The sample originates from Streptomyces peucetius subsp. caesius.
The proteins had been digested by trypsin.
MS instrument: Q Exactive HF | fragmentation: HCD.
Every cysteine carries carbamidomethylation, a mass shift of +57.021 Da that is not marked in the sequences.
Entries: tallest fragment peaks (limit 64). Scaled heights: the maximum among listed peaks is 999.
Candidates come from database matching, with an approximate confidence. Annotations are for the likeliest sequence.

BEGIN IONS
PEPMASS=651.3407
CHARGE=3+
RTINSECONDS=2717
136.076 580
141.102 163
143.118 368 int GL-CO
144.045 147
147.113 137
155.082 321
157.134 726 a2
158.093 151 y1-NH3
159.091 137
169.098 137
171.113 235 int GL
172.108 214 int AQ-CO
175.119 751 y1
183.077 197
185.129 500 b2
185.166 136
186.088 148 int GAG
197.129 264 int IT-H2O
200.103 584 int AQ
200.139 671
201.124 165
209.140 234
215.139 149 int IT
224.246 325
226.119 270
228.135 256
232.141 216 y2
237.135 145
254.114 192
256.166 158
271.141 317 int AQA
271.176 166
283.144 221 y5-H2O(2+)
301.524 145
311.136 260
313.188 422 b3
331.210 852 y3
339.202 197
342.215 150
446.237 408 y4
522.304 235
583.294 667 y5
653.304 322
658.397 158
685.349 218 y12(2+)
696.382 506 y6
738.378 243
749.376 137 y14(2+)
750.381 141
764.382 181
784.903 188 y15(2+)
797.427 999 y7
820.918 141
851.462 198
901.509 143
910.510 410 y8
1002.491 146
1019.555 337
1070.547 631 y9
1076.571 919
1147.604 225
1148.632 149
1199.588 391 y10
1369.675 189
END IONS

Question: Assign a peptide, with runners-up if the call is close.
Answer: LAQAAGAGLECITLHDVGR
Chance of being right: 0.99